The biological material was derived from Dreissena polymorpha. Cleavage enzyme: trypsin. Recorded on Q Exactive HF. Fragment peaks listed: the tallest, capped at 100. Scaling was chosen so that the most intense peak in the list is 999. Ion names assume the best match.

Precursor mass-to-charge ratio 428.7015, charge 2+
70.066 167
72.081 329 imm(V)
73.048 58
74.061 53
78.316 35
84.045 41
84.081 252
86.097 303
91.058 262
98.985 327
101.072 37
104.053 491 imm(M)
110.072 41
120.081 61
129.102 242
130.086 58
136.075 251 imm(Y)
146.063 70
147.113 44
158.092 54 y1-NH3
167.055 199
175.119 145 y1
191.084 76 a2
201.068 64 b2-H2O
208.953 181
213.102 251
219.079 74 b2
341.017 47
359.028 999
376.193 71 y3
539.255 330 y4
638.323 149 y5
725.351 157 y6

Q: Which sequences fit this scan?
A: MSVYSNR (confidence 99%)